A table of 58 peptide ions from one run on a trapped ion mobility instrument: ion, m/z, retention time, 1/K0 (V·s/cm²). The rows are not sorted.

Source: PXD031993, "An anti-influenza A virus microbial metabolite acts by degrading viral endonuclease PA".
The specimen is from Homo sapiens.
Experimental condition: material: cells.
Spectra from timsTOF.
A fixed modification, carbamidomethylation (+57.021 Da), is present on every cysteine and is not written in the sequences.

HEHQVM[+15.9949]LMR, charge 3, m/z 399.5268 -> 1/K0 0.767, RT 8.6 min
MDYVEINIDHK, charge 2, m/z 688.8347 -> 1/K0 0.986, RT 38.1 min
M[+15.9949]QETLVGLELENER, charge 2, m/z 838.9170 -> 1/K0 1.074, RT 51.1 min
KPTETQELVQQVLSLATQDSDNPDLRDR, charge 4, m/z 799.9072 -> 1/K0 0.994, RT 80.2 min
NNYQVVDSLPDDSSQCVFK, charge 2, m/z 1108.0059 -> 1/K0 1.224, RT 52.7 min
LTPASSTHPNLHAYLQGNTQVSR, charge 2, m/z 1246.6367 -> 1/K0 1.326, RT 31.7 min
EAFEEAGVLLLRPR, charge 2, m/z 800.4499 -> 1/K0 1.118, RT 60.2 min
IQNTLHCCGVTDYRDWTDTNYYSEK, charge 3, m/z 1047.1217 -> 1/K0 1.059, RT 44.2 min
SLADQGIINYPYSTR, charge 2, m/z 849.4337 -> 1/K0 1.087, RT 50.0 min
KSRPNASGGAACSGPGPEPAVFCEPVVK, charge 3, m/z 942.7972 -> 1/K0 0.997, RT 35.1 min
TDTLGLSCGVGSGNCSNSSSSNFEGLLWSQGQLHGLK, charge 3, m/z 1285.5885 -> 1/K0 1.187, RT 73.2 min
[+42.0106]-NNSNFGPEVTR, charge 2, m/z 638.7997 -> 1/K0 0.934, RT 27.2 min
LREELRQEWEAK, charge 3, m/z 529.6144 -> 1/K0 0.835, RT 19.2 min
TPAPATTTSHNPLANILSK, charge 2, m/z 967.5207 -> 1/K0 1.254, RT 49.7 min
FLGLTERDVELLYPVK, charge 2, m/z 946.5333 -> 1/K0 1.231, RT 74.7 min
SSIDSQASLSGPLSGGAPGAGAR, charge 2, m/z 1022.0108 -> 1/K0 1.182, RT 40.1 min
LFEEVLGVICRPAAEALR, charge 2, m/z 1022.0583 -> 1/K0 1.258, RT 78.1 min
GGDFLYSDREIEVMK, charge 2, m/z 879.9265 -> 1/K0 1.152, RT 48.5 min
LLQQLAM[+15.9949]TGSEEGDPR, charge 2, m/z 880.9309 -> 1/K0 1.098, RT 34.3 min
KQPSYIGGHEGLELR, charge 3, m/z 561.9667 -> 1/K0 0.889, RT 25.4 min
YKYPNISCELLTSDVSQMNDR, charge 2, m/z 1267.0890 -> 1/K0 1.334, RT 57.9 min
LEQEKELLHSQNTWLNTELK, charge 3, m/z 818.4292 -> 1/K0 0.988, RT 48.0 min
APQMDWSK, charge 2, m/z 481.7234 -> 1/K0 0.805, RT 22.5 min
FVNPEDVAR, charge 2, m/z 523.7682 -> 1/K0 0.852, RT 29.3 min
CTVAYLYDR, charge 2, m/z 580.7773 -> 1/K0 0.916, RT 33.4 min
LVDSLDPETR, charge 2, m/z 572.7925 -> 1/K0 0.881, RT 28.6 min
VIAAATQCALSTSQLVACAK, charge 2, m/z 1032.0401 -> 1/K0 1.334, RT 51.7 min
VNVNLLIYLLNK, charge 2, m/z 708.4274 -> 1/K0 0.984, RT 86.0 min
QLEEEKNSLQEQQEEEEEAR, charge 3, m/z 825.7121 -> 1/K0 0.935, RT 18.0 min
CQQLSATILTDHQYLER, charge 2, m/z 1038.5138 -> 1/K0 1.223, RT 49.2 min
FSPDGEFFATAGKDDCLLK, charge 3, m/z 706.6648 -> 1/K0 0.922, RT 60.6 min
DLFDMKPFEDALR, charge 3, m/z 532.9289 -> 1/K0 0.807, RT 77.8 min
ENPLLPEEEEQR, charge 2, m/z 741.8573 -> 1/K0 1.053, RT 32.7 min
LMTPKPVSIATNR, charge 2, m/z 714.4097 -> 1/K0 1.007, RT 30.3 min
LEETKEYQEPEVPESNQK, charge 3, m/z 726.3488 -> 1/K0 0.889, RT 20.7 min
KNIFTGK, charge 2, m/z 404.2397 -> 1/K0 0.764, RT 11.7 min
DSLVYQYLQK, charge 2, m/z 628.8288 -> 1/K0 0.954, RT 50.4 min
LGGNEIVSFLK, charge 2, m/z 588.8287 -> 1/K0 0.898, RT 62.2 min
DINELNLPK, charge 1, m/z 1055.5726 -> 1/K0 1.224, RT 41.5 min
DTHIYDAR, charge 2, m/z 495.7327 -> 1/K0 0.855, RT 10.4 min
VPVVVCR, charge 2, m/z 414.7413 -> 1/K0 0.779, RT 19.3 min
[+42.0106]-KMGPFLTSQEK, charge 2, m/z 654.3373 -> 1/K0 0.972, RT 30.5 min
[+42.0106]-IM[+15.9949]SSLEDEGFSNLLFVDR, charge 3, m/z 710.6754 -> 1/K0 0.891, RT 68.9 min
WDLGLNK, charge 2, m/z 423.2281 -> 1/K0 0.785, RT 42.2 min
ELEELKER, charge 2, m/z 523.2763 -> 1/K0 0.880, RT 9.3 min
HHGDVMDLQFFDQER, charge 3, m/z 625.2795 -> 1/K0 0.833, RT 51.9 min
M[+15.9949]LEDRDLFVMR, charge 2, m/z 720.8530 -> 1/K0 1.031, RT 44.8 min
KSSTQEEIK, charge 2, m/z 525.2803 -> 1/K0 0.868, RT 6.5 min
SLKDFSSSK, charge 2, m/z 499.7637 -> 1/K0 0.852, RT 10.2 min
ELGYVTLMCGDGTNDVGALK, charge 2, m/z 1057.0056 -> 1/K0 1.209, RT 64.9 min
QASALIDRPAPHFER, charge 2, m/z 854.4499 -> 1/K0 1.124, RT 25.7 min
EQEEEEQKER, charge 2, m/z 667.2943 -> 1/K0 0.942, RT 4.6 min
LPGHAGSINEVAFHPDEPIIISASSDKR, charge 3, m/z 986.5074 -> 1/K0 1.189, RT 48.6 min
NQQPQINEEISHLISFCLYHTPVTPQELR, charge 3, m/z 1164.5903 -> 1/K0 1.156, RT 81.2 min
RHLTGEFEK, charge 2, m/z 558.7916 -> 1/K0 0.897, RT 7.5 min
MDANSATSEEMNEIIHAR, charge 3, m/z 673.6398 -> 1/K0 0.930, RT 47.1 min
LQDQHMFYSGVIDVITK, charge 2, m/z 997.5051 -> 1/K0 1.190, RT 67.4 min
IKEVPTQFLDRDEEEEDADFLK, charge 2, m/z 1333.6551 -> 1/K0 1.339, RT 53.3 min